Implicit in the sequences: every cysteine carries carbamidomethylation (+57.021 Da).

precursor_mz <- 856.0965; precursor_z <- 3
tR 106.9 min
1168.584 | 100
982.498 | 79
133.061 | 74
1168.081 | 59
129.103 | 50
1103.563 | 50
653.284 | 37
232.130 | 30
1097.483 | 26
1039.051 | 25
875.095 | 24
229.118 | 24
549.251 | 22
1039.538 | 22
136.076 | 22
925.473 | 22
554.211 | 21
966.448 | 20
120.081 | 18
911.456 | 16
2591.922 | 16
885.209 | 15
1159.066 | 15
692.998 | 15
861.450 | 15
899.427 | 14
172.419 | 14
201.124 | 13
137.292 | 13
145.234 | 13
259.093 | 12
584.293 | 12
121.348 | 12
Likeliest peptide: AACGGHVELAMLLLERGANIEEVN (0.90)
Modified residues: only the fixed ones
Elemental formula: C108H180N32O36S2
Monoisotopic mass: 2565.2679 Da
Mass error: -0.1 ppm
Backbone bonds with an ion: 11 of 23
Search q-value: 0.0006
Protein match: Ankyrin repeat domain-containing protein 17 isoform X1 (LOC113496677, A0A7E5VUF2)
Location: 436-459
Organism: Trichoplusia ni
Specificity: one end was not made by the enzyme
Fragment matches:
1168.584 | 100 = b(22) 2+ M+1
982.498 | 79 = b(19) 2+
133.061 | 74 = y(1)
1168.081 | 59 = b(22) 2+
129.103 | 50 = ?
1103.563 | 50 = b(21) 2+
653.284 | 37 = b(7)
232.130 | 30 = y(2)
1097.483 | 26 = b(11)
1039.051 | 25 = b(20) 2+
875.095 | 24 = ?
229.118 | 24 = int(VE)
549.251 | 22 = b(11) 2+
1039.538 | 22 = ?
136.076 | 22 = ?
925.473 | 22 = b(18) 2+
554.211 | 21 = b(6)
966.448 | 20 = b(10)
120.081 | 18 = ?
911.456 | 16 = ?
2591.922 | 16 = ?
885.209 | 15 = ?
1159.066 | 15 = b(22)-H2O 2+
692.998 | 15 = ?
861.450 | 15 = b(16) 2+
899.427 | 14 = ?
172.419 | 14 = ?
201.124 | 13 = int(VE-CO)
137.292 | 13 = ?
145.234 | 13 = ?
259.093 | 12 = int(EE)
584.293 | 12 = ?
121.348 | 12 = ?

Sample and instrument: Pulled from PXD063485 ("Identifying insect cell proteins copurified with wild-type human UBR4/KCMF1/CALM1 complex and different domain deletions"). The specimen is from Trichoplusia ni. Proteolysis was carried out with Asp-N. Run on Orbitrap Exploris 480, fragmented with HCD.